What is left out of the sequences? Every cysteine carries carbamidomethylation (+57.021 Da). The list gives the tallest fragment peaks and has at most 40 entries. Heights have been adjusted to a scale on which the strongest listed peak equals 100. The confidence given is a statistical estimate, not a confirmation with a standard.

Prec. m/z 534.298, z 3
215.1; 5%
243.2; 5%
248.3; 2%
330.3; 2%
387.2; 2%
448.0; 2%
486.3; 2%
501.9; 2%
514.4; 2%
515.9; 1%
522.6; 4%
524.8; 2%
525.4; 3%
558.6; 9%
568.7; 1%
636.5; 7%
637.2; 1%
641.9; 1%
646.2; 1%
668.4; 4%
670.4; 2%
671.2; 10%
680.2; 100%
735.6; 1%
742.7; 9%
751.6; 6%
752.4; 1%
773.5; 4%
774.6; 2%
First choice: VE[Methyl]SGVLTKPVEAETK - 90%
PTMs: methylation on E2 | Formula: C70H121N17O25 | Calculated mass: 1599.8720 Da | Explained intensity: 82% | Backbone bonds with an ion: 5 of 14 | Observed mass: 1599.872 Da
Peak identities:
mz,ion
243.2,b2
486.3,b5
558.6,y10^2+
636.5,y12^2+
668.4,b13-18^2+
671.2,y13-18^2+
680.2,y13^2+
742.7,y14-18^2+
751.6,y14^2+
773.5,y7
774.6,y7 13C

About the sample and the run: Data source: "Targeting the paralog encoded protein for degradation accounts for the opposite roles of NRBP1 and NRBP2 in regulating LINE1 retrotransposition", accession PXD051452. Origin (species): Homo sapiens. Recorded for this sample: strain: MCF-7; material: cells; extract: immunoprecipitate, in-gel trypsin digest. Proteolytic enzyme: trypsin. Expect fragment mass errors of up to 0.5 m/z.